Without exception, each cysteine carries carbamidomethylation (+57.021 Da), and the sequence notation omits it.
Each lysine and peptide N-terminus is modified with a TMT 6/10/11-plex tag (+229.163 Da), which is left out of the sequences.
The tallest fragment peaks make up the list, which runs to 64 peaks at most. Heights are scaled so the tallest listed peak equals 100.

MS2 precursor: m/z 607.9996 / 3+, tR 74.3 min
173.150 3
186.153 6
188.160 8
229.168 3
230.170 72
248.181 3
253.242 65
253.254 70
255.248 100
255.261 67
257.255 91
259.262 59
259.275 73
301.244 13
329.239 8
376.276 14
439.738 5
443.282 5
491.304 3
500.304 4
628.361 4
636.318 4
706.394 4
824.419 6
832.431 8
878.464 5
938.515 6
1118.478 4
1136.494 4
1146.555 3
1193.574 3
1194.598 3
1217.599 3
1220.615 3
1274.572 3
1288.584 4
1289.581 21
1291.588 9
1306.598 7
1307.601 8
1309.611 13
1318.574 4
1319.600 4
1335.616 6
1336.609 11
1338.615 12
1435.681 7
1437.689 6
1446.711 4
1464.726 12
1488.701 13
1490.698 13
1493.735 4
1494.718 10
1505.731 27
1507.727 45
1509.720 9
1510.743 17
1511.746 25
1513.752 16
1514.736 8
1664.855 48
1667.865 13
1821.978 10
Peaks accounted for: none made
Proposed peptide: no reliable match

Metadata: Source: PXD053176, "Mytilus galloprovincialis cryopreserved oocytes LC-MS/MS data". Sample source (organism): Mytilus galloprovincialis. Sample details: material: oocytes; multiplexed conditions: seawater control, DMSO 1.5 M, ethylene glycol 1.5 M, each cryoprotectant with flash freezing or monitored slow freezing; fraction: 4. The peptides come from proteins digested with trypsin. Source instrument: LTQ Orbitrap Elite.